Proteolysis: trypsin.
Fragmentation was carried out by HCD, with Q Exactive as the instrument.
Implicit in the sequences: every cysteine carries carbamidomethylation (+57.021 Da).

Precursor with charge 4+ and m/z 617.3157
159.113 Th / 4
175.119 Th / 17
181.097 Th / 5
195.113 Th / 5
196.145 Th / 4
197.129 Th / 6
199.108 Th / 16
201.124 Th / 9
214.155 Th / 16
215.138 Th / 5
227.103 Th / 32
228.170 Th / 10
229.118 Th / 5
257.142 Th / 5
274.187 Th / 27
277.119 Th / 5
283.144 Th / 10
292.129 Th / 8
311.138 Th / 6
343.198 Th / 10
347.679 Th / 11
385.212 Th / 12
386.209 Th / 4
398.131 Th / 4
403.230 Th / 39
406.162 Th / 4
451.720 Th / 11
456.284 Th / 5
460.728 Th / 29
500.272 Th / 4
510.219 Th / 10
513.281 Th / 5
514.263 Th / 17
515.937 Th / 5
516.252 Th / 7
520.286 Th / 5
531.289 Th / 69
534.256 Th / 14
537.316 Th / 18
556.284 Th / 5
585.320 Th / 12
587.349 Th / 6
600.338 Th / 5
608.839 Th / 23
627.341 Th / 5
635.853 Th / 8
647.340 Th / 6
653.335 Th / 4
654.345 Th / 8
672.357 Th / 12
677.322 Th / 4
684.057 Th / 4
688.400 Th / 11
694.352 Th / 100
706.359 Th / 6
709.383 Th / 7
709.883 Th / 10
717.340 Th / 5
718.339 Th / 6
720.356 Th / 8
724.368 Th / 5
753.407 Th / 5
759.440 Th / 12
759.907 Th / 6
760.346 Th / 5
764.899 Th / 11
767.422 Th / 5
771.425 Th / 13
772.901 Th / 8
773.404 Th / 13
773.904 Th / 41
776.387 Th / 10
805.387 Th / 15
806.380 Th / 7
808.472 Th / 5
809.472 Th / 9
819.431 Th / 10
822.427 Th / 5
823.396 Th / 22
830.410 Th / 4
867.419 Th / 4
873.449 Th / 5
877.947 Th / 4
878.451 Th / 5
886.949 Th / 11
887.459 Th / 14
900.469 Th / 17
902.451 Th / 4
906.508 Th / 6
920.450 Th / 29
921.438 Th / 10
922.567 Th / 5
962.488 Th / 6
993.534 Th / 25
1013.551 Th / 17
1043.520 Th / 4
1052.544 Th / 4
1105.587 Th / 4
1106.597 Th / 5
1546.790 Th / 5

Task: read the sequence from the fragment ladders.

With a charge of 4+, the precursor at m/z 617.3157 amounts to 2465.234 Da as a neutral molecule.

y ions read from the C-terminal end; the starting point is water plus a proton (19.018):
y1 175.119: +156.101 = R
y2 274.187: +99.068 = V
y3 403.230: +129.043 = E
y4 531.289: +128.059 = Q
y5 694.352: +163.063 = Y
y6 823.396: +129.044 = E
y7 920.450: +97.054 = P
Gap from the last y ion to MH+: 1545.79 = residues left unassigned

The b ions, taken from the N-terminus, build up from a proton (1.007):
b2 228.170: +227.163 = tentatively K + V, order unknown
b3 343.198: +115.028 = D
b4 456.284: +113.086 = L/I
b5 585.320: +129.036 = E
b6 672.357: +87.037 = S
b7 771.425: +99.068 = V
b8 900.469: +129.044 = E
b9 1013.551: +113.082 = L/I
b(n) 1546.790: +533.239 = residues left unassigned

That gives [gap 227.163]DLESVEL[gap 533.239]PEYQEVR; these steps do not settle the rest. L = Leu or Ile.

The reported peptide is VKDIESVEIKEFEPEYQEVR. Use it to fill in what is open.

VK accounts for the 227.163 gap (calc. 227.163).
KEFE accounts for the 533.239 gap (calc. 533.249).
Its calculated mass is 2465.233 Da, and the precursor gives 2465.234.

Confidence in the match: firm
Identified fragments: y1 at 175.119, int EP-CO at 199.108, int DI-CO at 201.124, int EP at 227.103, b2 at 228.170, int DI at 229.118, y4-H2O(2+) at 257.142, y2 at 274.187, int EF at 277.119, int YQ at 292.129, b3 at 343.198, y5(2+) at 347.679, y3 at 403.230, int EFE at 406.162, y7-H2O(2+) at 451.720, b4 at 456.284, y7(2+) at 460.728, int EIKE at 500.272, y4-H2O at 513.281, y4-NH3 at 514.263, y4 at 531.289, int KEFE at 534.256, b5 at 585.320, b11-NH3(2+) at 627.341, b11(2+) at 635.853, b6-H2O at 654.345, b6 at 672.357, y5-NH3 at 677.322, y5 at 694.352, b12(2+) at 709.383, b12(2+) M+1 at 709.883, b13-H2O(2+) at 764.899, b7 at 771.425, b13(2+) at 773.904, y6-H2O at 805.387, b14(2+) at 822.427, y6 at 823.396, b15-H2O(2+) at 877.947, b15-H2O(2+) M+1 at 878.451, b15(2+) at 886.949, b15(2+) M+1 at 887.459, b8 at 900.469, y7 at 920.450, b9 at 1013.551, b13 at 1546.790